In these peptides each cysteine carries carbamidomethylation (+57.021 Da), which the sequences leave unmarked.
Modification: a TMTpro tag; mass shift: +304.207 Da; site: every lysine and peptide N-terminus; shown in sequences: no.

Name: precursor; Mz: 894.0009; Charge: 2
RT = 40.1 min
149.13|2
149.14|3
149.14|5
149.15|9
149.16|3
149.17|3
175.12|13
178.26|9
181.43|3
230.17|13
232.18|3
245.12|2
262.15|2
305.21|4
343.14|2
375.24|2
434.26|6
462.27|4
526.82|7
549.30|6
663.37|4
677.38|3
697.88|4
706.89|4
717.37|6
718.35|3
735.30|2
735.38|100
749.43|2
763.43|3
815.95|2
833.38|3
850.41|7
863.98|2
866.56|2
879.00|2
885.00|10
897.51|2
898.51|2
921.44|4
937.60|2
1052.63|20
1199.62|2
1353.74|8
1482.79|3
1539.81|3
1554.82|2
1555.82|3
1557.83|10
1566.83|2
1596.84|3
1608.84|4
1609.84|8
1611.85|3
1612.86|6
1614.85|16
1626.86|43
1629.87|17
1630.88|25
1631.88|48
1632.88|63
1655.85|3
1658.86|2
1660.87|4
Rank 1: EKADWSSLSR
Estimated probability: 0.99
Modifications: only the fixed ones
Formula: C66[13C]14H129N17[15N]4O24
Calculated mass: 1785.9870 Da
Explained intensity: 39%
Backbone bonds with an ion: 9 of 9
Protein: Cytochrome c oxidase subunit 4 isoform 1, mitochondrial (Cox4i1, P19783)
Location: 66-75
Residues whose order the peaks leave open: none
Fragment assignments:
ion	m/z
y1	175.12
y2-NH3	245.12
y2	262.15
cleaved tag	305.21
y3	375.24
b1	434.26
y4	462.27
y5	549.30
b6++	663.37
y9++	677.38
b7-H2O++	697.88
b7++	706.89
y6-H2O	717.37
y6-NH3	718.35
y6	735.38
b8++	763.43
y7-NH3	833.38
y7	850.41
b2	866.56
p-H2O++	885.00
y8	921.44
b3	937.60
b4	1052.63
y9	1353.74

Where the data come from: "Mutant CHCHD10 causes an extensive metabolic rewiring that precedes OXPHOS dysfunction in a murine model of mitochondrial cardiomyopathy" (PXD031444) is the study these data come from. The biological material was derived from Mus musculus. Recorded for this sample: material: heart. The digest was prepared with trypsin. MS instrument: Orbitrap Fusion Lumos | fragmentation: HCD.